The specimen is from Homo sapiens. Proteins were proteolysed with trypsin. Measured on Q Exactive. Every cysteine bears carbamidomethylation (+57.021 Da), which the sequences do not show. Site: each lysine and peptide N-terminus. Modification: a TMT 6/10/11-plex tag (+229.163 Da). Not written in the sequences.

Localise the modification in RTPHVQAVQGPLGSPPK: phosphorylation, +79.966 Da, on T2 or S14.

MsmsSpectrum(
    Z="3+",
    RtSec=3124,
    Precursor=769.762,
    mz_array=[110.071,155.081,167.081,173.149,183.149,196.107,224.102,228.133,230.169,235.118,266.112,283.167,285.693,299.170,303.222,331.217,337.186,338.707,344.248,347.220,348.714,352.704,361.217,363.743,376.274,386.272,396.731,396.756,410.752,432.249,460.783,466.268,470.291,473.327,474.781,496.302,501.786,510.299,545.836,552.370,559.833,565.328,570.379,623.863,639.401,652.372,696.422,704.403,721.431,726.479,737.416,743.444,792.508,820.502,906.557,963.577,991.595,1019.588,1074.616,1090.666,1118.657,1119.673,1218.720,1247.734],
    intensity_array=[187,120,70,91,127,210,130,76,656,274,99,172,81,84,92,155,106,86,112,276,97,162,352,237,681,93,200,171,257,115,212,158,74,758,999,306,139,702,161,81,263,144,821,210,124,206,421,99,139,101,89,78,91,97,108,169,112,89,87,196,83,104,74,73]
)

The evidence from b(4)^2 at 361.217, b(6)^2 at 474.781 and b(7)^2 at 510.299 fits S14 and not T2. Answer: S14 (RTPHVQAVQGPLGS(ph)PPK).

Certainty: secure, 99%
Peak identities:
ion	m/z
b(6)^2	474.781
y(3)	570.379
y(2)	473.327
b(7)^2	510.299
y(1)	376.274
cleaved tag	230.169
y(5)-98	696.422
b(4)^2	361.217
PH internal	235.118
b(8)^2	559.833
b(5)^2	410.752
b(9)^2	623.863
b(10)^2	652.372
a(8)	1090.666
immonium H	110.071
y(8)-98	963.577
b(4)-17^2	352.704
b(6)-17^2	466.268
b(7)-17^2	501.786
b(4)	721.431
y(4)-98	639.401
GP internal	155.081
a(7)	991.595
y(7)-98	906.557
b(4)-17	704.403
b(5)	820.502
y(5)-98^2	348.714
b(1)	386.272
b(7)	1019.588
VQA internal	299.170
b(8)	1118.657
y(3)^2	285.693
y(3)-18	552.370
VQ internal	228.133
b(2)-17	470.291